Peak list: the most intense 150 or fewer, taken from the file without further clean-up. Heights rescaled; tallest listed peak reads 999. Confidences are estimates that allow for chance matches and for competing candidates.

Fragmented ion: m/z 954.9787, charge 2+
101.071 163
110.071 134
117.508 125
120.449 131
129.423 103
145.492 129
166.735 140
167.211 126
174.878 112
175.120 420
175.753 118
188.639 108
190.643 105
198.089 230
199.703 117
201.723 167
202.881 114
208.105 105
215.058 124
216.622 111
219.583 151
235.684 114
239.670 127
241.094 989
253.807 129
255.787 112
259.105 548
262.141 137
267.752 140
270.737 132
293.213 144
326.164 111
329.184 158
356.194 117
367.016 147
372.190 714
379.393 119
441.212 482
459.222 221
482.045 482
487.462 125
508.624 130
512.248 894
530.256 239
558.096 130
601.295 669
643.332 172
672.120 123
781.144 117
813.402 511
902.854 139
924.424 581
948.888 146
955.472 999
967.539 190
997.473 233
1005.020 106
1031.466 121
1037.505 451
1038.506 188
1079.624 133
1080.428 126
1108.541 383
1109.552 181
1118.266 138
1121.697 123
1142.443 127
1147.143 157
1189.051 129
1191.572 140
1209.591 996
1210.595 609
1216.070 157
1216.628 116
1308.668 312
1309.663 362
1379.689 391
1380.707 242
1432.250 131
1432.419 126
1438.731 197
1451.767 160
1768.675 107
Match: [Carbamyl]-SQLSAAVTALNSESNFAR - 0.99
Monoisotopic mass: 1907.9337 Da
Precursor error: +4.8 ppm
Organism: Homo sapiens
Precursor neutral mass: 1907.943 Da
Peak annotations:
m/z 175.12: y1
m/z 924.42: y8
m/z 1037.51: y9
m/z 1108.54: y10
m/z 1209.59: y11
m/z 1308.67: y12
m/z 1379.69: y13
m/z 259.11: b2
m/z 372.19: b3
m/z 459.22: b4
m/z 530.26: b5
m/z 601.30: b6
m/z 1191.57: y11-H2O
m/z 241.09: b2-H2O
m/z 441.21: b4-H2O
m/z 512.25: b5-H2O
m/z 329.18: internal QLS
m/z 101.07: imm. Q
m/z 1038.51: y9 iso1
m/z 1109.55: y10 iso1
m/z 1210.60: y11 iso1
m/z 1309.66: y12 iso1

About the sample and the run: Species: Homo sapiens. The fragments were produced by HCD.